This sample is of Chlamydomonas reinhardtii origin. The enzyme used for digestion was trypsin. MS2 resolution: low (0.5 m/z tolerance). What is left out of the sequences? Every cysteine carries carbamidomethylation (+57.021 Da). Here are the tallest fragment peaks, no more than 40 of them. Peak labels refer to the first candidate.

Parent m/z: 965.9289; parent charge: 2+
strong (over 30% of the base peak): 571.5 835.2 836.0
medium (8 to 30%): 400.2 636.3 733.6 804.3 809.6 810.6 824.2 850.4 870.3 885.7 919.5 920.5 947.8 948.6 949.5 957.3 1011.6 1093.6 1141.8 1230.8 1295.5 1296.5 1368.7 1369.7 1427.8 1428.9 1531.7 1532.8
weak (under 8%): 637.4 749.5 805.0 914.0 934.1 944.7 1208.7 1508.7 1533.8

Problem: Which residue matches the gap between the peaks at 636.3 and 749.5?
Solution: Between the peaks lies a gap of 113.2, matching leucine or isoleucine (L/I), for which the residue mass is 113.1.

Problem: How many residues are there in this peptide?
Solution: 16 residues.

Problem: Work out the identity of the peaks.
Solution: y14++ 835.2, y6 636.3, y12 1368.7, y12 isotope 1369.7, y13 1531.7, y8 850.4, b10 1295.5, b3 400.2, b10 isotope 1296.5, y10 1093.6, y7 749.5, y11 1208.7, y6 isotope 637.4, b13 1508.7

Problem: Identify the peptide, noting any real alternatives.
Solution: YVHYCDNETIGGVEFK
Confidence: near certain, 99%
Alternatives: nothing close

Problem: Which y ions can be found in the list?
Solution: y6, y7, y8, y10, y11, y12, y13 and y14.